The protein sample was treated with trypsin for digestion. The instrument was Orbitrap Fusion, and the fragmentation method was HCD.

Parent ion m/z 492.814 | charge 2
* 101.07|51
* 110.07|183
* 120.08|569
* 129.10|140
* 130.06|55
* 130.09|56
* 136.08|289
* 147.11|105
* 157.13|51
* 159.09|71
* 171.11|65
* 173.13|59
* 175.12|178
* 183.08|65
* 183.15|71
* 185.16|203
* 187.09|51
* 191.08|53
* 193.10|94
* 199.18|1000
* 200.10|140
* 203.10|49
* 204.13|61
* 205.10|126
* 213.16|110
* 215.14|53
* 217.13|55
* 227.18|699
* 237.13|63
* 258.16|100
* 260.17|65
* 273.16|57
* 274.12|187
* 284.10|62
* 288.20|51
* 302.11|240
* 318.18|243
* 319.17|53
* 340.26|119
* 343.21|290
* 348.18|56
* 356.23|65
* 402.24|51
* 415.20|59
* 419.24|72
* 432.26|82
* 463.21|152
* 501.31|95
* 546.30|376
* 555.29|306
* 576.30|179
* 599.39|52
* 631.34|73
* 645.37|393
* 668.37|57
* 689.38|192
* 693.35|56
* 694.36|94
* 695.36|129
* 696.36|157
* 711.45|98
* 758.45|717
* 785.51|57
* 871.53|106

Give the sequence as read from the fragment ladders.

The precursor has m/z 492.814 and charge 2+, which gives a neutral mass of 983.613 Da.

The y ladder begins at 19.018 (water plus a proton) and is read from the C-terminus:
y1 175.12: +156.10 = R
y3 319.17: +144.05 = tentatively G + S, order unknown
y4 432.26: +113.09 = L/I
y5 546.30: +114.04 = N
y6 645.37: +99.07 = V
y7 758.45: +113.08 = L/I
y8 871.53: +113.08 = L/I
Last y ion to MH+: 113.09 = L/I

b ladder from the N-terminus, baseline proton = 1.007:
b2 227.18: +226.17 = perhaps L/I + L/I
b3 340.26: +113.08 = L/I

Sequence with mass gaps: LLLVNL[144.05]R. L = Leu or Ile.

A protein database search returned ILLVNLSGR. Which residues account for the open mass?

SG weighs 144.053, for the gap of 144.05.
Calculated mass 983.613 Da; observed 983.613 Da.

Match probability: 99%
Fragment matches:
* 199.18 = a2
* 758.45 = y7
* 227.18 = b2
* 645.37 = y6
* 546.30 = y5
* 175.12 = y1
* 340.26 = b3
* 871.53 = y8
* 432.26 = y4
* 319.17 = y3
Likely interfering peptide: FGLLPDPAR (2+, m/z 493.28): b2 205.10, b3 318.18, y3 343.21, y5 555.29, y6 668.37